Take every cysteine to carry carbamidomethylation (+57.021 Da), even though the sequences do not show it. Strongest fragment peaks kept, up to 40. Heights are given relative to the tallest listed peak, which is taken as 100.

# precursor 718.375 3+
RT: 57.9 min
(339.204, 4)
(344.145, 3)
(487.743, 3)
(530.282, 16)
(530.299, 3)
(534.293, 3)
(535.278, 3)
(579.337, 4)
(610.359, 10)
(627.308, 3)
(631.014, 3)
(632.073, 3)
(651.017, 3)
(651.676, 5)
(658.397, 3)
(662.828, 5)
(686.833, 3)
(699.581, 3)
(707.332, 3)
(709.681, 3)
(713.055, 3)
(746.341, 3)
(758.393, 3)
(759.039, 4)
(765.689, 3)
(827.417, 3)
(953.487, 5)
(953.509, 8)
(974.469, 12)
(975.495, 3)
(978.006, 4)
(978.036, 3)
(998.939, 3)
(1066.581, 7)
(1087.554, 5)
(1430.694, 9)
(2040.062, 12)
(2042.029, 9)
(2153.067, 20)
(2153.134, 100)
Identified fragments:
ion	m/z
y_5	610.36
y_8 +DDI	953.49
y_9 +L	1066.58
y_16^3	651.68
y_17 +S	2040.06
b_7	827.42
b_8 +F	974.47
b_8^2	487.74
b_9 +I	1087.55
b_12 +LDD	1430.69
b_9-H2O^2	535.28
b_12-NH3^2	707.33
precursor	2153.13
internal LDD	344.15
Assignment: LSDFHINFILDDISFKTK [very likely, 90%]
Share of listed intensity explained: 60% | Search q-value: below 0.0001 | Precursor neutral mass: 2152.103 Da | Stretches of unproven order: D3-N7, S14-K18

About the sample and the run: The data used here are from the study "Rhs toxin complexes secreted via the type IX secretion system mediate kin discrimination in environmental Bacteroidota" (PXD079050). Origin (species): Chryseobacterium nematophagum. Sample conditions: material: culture supernatant (secreted proteins); genotype: wild type; time: overnight culture; extract: TCA precipitation. Enzyme used for proteolysis: trypsin. Measured on timsTOF HT.